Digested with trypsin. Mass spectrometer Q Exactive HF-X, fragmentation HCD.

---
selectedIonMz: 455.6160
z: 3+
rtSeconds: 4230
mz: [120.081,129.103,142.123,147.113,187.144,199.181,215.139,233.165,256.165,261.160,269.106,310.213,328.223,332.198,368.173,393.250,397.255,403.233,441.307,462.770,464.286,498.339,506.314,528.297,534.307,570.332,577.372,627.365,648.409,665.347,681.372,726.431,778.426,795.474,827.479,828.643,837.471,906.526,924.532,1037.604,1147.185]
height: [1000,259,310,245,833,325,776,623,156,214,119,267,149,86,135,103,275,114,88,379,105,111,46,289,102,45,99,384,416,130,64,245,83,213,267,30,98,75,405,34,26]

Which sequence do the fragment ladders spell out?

Precursor m/z 455.6160 at 3+ works out to 1363.826 Da neutral mass.

We read the y series from the C-terminus, starting from water plus a proton (19.018):
y1 147.113: +128.095 = K
y3 397.255: +250.142 = a gap that fits H + L/I (order open)
y4 528.297: +131.042 = M
y5 627.365: +99.068 = V
y6 726.431: +99.066 = V
y7 827.479: +101.048 = T
y8 924.532: +97.053 = P
The whole peptide (MH+) lies 440.30 above the last y ion, matching an unassigned stretch

The b ions, taken from the N-terminus, build up from a proton (1.007):
b2 215.139: +214.132 = a gap that fits L/I + T (order open)
b3 328.223: +113.084 = L/I
b4 441.307: +113.084 = L/I

That gives {214.132}LLPTVVM{250.142}K; these steps do not settle the rest. L stands for leucine or isoleucine, which have the same mass.

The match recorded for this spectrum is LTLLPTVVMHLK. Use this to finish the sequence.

The gap of 214.132 is LT, calculated 214.132.
The gap of 250.142 is HL, calculated 250.143.
Whole peptide: calculated 1363.826 Da, measured 1363.826.

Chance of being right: 0.99
Interpreted peaks: 129.10 (y1-H2O), 147.11 (y1), 187.14 (a2), 215.14 (b2), 269.11 (int MH), 310.21 (b3-H2O), 328.22 (b3), 368.17 (int VMH), 397.26 (y3), 441.31 (b4), 462.77 (y8++), 528.30 (y4), 627.37 (y5), 665.35 (int PTVVMH), 726.43 (y6), 827.48 (y7), 906.53 (y8-H2O), 924.53 (y8)